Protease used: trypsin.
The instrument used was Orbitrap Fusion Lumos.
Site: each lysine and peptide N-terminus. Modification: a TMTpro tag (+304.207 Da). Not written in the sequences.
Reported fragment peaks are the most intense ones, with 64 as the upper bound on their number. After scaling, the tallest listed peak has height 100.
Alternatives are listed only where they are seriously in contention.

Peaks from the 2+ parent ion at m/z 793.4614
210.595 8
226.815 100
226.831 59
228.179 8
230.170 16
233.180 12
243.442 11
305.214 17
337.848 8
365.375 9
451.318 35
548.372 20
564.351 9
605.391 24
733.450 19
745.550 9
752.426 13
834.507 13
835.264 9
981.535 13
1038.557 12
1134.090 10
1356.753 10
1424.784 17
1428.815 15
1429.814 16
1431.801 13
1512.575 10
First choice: SW[Trp->Kynurenin]GLTGAGPK [85%]
Formula: C59[13C]14H118N14[15N]4O20
Calculated monoisotopic mass: 1584.9121 Da
Error: -2.4 ppm
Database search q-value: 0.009
Taxon: Bdellovibrio bacteriovorus
Measured neutral mass: 1584.908 Da
Fragment ions:
ion	m/z
y1	451.318
y3	605.391
y2	548.372
y5	733.450
intact tag	305.214
b4	752.426
y6	834.507
b7	981.535
b8	1038.557